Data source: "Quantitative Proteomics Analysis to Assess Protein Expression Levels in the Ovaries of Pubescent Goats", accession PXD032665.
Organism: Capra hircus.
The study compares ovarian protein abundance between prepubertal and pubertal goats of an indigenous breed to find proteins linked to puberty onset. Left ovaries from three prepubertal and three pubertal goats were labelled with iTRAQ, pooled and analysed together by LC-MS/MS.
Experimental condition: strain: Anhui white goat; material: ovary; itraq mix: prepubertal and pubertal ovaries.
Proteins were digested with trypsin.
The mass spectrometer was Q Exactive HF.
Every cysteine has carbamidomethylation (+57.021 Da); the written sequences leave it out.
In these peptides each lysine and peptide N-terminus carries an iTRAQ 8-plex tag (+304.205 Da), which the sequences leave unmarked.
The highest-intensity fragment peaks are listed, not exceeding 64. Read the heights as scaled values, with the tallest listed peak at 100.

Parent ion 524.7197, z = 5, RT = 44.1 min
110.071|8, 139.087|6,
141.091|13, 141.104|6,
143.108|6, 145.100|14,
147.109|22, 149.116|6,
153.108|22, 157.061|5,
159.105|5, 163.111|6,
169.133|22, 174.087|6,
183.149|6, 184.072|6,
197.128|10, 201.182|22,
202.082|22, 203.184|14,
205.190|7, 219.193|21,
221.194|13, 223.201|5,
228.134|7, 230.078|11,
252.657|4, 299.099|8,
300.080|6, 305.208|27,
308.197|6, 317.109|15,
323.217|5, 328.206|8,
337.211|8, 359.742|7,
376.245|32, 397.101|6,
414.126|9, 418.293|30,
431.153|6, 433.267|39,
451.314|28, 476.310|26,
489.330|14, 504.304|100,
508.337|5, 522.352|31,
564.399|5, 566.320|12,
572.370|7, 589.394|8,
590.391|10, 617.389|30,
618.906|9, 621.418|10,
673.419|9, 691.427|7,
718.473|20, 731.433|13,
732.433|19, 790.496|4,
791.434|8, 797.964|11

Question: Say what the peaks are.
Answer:
305.208	intact tag
308.197	PPI internal
359.742	y4++
418.293	b1
451.314	y1
489.330	b2
522.352	y2
572.370	b3-H2O
618.906	b6++
621.418	y3
673.419	b4-H2O
691.427	b4
718.473	y4
731.433	b8-H2O++
797.964	b9++

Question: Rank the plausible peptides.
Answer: IATTLKENDPPIPVAK (prob. 0.99)

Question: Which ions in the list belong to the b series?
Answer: b1, b2, b4, b6 and b9.

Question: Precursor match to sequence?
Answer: Error -5.9 ppm vs. calculated m/z 524.7228.